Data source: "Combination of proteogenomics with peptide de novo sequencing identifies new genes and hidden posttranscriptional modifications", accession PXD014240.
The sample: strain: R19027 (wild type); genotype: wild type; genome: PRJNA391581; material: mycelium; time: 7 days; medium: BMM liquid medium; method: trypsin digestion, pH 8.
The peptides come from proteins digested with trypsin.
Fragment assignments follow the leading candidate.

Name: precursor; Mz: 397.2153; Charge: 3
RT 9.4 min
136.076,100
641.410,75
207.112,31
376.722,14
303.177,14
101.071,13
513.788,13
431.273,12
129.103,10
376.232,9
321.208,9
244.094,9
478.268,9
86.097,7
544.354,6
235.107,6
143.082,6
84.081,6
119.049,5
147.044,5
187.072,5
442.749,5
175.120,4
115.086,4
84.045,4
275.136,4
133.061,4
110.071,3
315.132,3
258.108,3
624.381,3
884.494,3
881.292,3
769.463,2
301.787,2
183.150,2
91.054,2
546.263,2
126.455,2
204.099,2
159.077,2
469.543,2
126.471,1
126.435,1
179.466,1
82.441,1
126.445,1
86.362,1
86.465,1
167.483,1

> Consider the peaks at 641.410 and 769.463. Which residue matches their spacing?
The gap is 128.053, which matches glutamine (Q), residue mass 128.059.

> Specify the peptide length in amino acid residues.
Residue count: 11.

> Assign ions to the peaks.
175.120 y1 +R | 303.177 y3 +GA | 431.273 y4 +K | 544.354 y5 +L | 641.410 y6 +P | 321.208 y6^2 | 769.463 y7 +Q | 884.494 y8 +D | 442.749 y8^2 | 478.268 y9^2 +A | 513.788 y10^2 +A | 235.107 b2 +YA | 624.381 y6-NH3 | 376.722 y7-NH3^2 | 207.112 a2 | 115.086 int AA-CO | 143.082 int AA | 159.077 int AD-CO | 187.072 int AD | 244.094 int DQ | 258.108 int AAD | 315.132 int ADQ | 84.045 imm. Q-NH3 | 84.081 imm. K-NH3 | 86.097 imm. L/I | 101.071 imm. Q | 136.076 imm. Y

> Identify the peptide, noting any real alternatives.
- YAADQPLKGAR [99%]

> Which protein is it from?
Adenosylhomocysteinase (SMACR_03032, A0A8S8ZTV9), residues 40 to 50.